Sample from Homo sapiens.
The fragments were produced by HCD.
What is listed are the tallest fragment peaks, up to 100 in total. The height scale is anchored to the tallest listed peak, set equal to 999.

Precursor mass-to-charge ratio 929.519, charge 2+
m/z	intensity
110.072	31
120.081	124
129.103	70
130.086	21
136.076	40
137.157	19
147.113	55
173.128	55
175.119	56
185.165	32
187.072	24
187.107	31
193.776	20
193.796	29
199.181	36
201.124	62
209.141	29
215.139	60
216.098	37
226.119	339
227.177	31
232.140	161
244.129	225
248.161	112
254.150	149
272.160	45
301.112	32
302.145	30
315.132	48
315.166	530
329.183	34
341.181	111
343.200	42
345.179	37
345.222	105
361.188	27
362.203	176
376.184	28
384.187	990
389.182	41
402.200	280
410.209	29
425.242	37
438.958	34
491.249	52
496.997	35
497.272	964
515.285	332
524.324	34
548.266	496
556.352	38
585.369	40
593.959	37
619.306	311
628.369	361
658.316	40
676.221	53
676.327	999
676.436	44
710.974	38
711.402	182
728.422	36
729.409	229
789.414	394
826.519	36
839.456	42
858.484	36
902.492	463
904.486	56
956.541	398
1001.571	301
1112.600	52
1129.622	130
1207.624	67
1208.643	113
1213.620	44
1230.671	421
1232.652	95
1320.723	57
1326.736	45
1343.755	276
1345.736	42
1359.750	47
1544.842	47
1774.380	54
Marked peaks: 129.10 y1-H2O, 130.09 y1-NH3, 147.11 y1, 173.13 int(SL-CO), 187.07 int(GE), 199.18 int(LL-CO), 201.12 int(SL), 215.14 int(LT), 216.10 int(NT), 226.12 b2-H2O, 227.18 int(LL), 244.13 b2, 248.16 y2, 254.15 int(IAS-H2O), 272.16 int(IAS), 315.13 int(GAGE), 315.17 b3, 329.18 int(TQV), 343.20 int(LTQ), 345.18 y3-NH3, 362.20 y3, 384.19 b4-H2O, 402.20 b4, 491.25 y4, 497.27 b5-H2O, 515.29 b5, 548.27 y5, 619.31 y6, 628.37 b6, 658.32 y7-H2O, 676.33 y7, 711.40 b7-H2O, 729.41 b7, 789.41 y8, 839.46 b8-H2O, 902.49 y9, 956.54 b9, 1001.57 y10, 1112.60 y11-NH3, 1129.62 y11, 1230.67 y12, 1326.74 y13-NH3, 1343.76 y13
Possible sequences:
1. (+43.01)-SIASLLTQVLLGAGENTK (confident)
Modifications: carbamylation on the N-terminus
Chemical formula: C80H140N22O28
Calculated monoisotopic mass: 1857.0207 Da
Intensity explained: 83%
From protein: Plasma protease C1 inhibitor (SERPING1, P05155)
Protein positions: 173-190
Organism: Homo sapiens